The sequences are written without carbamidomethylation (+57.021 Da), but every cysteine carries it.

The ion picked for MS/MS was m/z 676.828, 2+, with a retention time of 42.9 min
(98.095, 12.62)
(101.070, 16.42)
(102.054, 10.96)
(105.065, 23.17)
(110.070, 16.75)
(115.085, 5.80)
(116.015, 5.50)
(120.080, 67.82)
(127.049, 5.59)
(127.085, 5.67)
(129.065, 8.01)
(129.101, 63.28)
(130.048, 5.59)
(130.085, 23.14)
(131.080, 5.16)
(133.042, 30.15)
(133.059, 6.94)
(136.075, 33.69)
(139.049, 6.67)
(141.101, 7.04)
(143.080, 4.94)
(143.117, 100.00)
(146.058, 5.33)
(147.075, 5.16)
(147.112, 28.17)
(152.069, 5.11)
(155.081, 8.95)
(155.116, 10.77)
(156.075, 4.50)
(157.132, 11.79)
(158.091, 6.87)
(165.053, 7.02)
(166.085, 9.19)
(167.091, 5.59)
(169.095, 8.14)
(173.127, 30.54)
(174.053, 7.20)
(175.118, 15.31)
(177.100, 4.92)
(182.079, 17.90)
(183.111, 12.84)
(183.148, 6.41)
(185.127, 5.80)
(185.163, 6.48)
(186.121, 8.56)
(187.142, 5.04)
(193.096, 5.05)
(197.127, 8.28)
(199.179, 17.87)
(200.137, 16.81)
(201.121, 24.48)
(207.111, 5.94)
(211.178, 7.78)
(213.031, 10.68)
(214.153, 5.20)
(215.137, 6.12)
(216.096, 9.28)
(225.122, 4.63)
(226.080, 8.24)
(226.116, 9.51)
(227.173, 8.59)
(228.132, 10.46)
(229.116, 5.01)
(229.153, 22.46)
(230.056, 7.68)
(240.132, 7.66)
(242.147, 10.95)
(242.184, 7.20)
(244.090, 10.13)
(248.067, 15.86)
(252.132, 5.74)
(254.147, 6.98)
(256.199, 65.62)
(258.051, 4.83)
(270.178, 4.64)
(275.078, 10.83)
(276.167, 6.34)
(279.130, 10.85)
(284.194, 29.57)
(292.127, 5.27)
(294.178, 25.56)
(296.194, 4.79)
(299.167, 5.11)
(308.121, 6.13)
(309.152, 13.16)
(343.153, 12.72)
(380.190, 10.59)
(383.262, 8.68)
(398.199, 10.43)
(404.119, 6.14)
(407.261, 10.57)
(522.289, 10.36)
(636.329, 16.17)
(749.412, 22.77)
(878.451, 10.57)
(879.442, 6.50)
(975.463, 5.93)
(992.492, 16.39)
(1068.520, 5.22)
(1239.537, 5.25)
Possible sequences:
* ISCNELNDLFK: high
Modifications: only the fixed ones | Bonds covered: 9 of 10 | Measured neutral mass: 1351.641 Da | Specificity: one end was not made by the enzyme | Stretches of unproven order: I1-S2
Ions assigned:
- E immonium, 102.054
- F immonium, 120.080
- y1-18, 129.101
- y1-17, 130.085
- C(cam) immonium, 133.042
- y1, 147.112
- a2, 173.127
- b2-18, 183.111
- b2, 201.121
- y2-18, 276.167
- y2, 294.178
- int. LND, 343.153
- int. CNE, 404.119
- y3, 407.261
- y4, 522.289
- y5, 636.329
- y6, 749.412
- y7, 878.451
- y7+i, 879.442
- y8-17, 975.463
- y8, 992.492

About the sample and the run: For digestion, trypsin was used. The technique used to fragment the peptides was HCD.